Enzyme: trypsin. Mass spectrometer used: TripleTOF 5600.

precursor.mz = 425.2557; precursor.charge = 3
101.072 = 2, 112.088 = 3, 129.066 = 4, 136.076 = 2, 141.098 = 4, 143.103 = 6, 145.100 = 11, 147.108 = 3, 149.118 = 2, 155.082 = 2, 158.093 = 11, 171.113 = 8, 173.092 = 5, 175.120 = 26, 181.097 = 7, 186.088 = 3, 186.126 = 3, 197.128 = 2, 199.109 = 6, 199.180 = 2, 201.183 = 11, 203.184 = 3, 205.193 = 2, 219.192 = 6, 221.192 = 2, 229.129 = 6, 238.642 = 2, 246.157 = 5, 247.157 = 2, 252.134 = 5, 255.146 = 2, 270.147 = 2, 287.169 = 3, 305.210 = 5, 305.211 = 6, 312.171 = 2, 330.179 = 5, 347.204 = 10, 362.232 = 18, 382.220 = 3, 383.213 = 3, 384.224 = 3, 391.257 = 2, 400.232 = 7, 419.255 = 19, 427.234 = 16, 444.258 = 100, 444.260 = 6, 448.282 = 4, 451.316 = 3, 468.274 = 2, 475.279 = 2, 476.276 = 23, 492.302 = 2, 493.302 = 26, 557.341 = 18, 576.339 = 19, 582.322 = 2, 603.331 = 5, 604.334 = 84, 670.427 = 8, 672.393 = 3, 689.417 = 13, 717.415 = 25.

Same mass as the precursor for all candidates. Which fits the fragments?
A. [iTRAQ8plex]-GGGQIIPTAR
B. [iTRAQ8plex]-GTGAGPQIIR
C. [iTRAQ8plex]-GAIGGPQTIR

Which one? A, [iTRAQ8plex]-GGGQIIPTAR. Matched b and y ions by option: 11 for A, 2 for B and 2 for C.

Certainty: secure, 99%
Peak annotations: Imm-Q at 101.072, Imm-R-NH3 at 112.088, internal TA-H2O at 155.082, y1-NH3+ at 158.093, internal PT-CO at 171.113, internal TA at 173.092, y1+ at 175.120, internal PT-H2O at 181.097, internal GQ at 186.088, internal PT at 199.109, y2-NH3+ at 229.129, y2+ at 246.157, internal PTA-H2O at 252.134, internal PTA at 270.147, cleaved tag at 305.211, y3-NH3+ at 330.179, y3+ at 347.204, b1+ at 362.232, a2+ at 391.257, b2+ at 419.255, y4-NH3+ at 427.234, y4+ at 444.258, a3+ at 448.282, b3+ at 476.276, y5+ at 557.341, a4+ at 576.339, b4+ at 604.334, y6+ at 670.427, b5+ at 717.415